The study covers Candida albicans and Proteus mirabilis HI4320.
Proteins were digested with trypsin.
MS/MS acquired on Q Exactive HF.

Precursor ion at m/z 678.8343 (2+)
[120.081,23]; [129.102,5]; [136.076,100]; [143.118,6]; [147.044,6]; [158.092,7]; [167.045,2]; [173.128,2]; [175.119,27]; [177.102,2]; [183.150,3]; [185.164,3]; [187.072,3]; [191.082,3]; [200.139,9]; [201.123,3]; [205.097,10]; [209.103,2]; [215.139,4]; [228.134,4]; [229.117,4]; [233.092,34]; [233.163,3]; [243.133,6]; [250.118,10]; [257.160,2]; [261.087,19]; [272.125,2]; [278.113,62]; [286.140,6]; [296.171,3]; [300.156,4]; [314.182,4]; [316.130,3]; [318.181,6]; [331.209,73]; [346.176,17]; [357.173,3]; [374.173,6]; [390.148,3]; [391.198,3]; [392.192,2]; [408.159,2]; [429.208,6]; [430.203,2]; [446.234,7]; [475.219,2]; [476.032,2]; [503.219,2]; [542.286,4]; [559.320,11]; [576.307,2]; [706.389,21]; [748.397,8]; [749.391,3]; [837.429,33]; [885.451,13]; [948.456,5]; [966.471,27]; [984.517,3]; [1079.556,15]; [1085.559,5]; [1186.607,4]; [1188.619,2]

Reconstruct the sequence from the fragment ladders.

The precursor at m/z 678.8343 with charge 2+ has a neutral mass of 1355.654 Da.

Beginning at water plus a proton (19.018), read the y ions from the C-terminus:
y1 175.119: +156.101 = R
y 331.209: +156.090 = perhaps R, or G + V (order unknown)
y 446.234: +115.025 = D
y 559.320: +113.086 = L/I
y 706.389: +147.069 = F
y 837.429: +131.040 = M
y 966.471: +129.042 = E
y 1079.556: +113.085 = L/I
MH+ - last y ion: 277.11 = perhaps N + Y (order unknown)

The b series is read from the N-terminus and starts from a proton (1.007):
b2 278.113: +277.106 = perhaps N + Y (order unknown)
b3 391.198: +113.085 = L/I

Result: <277.106>LEMFLD<156.090>R, incomplete where a mass is shown. I and L are not distinguished.

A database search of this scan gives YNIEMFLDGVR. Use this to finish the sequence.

Gap 277.106 -> YN (277.106)
Gap 156.090 -> GV (156.090)
The peptide's calculated mass is 1355.654 Da.

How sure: very high
Matched peaks: [(120.081, "imm(F)"), (136.076, "imm(Y)"), (158.092, "y1-NH3"), (175.119, "y1"), (200.139, "int NI-CO"), (201.123, "int LD-CO"), (215.139, "int IE-CO"), (228.134, "int NI"), (229.117, "int LD"), (243.133, "int IE"), (250.118, "a2"), (257.160, "y2-NH3"), (261.087, "b2-NH3"), (272.125, "int DGV"), (278.113, "b2"), (286.140, "int LDG"), (314.182, "y3-NH3"), (331.209, "y3"), (374.173, "b3-NH3"), (390.148, "int EMF-H2O"), (391.198, "b3"), (408.159, "int EMF"), (429.208, "y4-NH3"), (446.234, "y4"), (559.320, "y5"), (706.389, "y6"), (837.429, "y7"), (948.456, "y8-H2O"), (966.471, "y8"), (1079.556, "y9")]
Likely co-fragmented peptide: FGIVEGLMTTVHATTATQR, charge 3, m/z 678.35; its peaks: b2 205.097, b3 318.181, y5 576.307, y7 748.397, y8 885.451, y9 984.517